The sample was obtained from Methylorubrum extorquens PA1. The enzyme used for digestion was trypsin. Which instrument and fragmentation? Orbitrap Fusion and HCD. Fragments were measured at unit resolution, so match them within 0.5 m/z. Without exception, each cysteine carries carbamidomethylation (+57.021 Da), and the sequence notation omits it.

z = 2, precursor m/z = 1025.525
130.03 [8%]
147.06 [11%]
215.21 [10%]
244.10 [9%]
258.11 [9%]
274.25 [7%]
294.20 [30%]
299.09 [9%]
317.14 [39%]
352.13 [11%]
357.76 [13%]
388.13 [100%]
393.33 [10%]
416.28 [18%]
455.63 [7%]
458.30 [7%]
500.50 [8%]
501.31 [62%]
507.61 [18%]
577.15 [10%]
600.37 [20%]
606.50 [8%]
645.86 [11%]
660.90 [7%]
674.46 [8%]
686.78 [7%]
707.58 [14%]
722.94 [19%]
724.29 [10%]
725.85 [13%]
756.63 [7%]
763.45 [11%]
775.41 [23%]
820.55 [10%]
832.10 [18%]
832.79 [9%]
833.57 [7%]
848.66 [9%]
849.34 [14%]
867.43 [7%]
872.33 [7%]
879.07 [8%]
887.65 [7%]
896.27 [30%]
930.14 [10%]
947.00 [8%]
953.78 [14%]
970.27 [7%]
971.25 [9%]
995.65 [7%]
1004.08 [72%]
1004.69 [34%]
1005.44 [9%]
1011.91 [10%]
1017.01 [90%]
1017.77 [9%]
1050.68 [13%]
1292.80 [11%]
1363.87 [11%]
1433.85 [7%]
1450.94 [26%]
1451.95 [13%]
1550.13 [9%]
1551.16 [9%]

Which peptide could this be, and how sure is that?
- (carb)-TDGALVSANKLDDTVNVFK	90%

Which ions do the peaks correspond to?
388.13: b_4 | 1017.01: prec-H2O(2+) | 501.31: b_5 | 317.14: b_3 | 896.27: y_17(2+) | 294.20: y_2 | 1450.94: y_13 | 775.41: y_14(2+) | 600.37: b_6 | 722.94: b_14(2+) | 832.10: y_15(2+) | 707.58: y_6 | 953.78: y_18(2+) | 725.85: y_13(2+) | 1451.95: y_13 isotope | 1050.68: y_9 | 147.06: y_1 | 1363.87: y_12 | 1292.80: y_11 | 393.33: y_3 | 1550.13: y_14 | 1551.16: y_14 isotope | 299.09: b_3-H2O | 130.03: y_1-NH3 | 606.50: y_5 | 879.07: b_17(2+) | 867.43: y_16(2+) | 1433.85: y_13-NH3 | 872.33: b_9

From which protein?
Methanol dehydrogenase, alpha subunit (mxaF, A0A1P8QPB7), residues 368 to 386; the same sequence is also encoded elsewhere (other genes: 1).

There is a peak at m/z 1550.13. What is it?
The m/z 1550.13 peak is y_14, meaning the last 14 residues (VSANKLDDTVNVFK), charge 1+.

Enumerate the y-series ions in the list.
y1, y2, y3, y5, y6, y9, y11, y12, y13, y14, y15, y16, y17 and y18.

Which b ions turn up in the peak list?
b3, b4, b5, b6, b9, b14 and b17.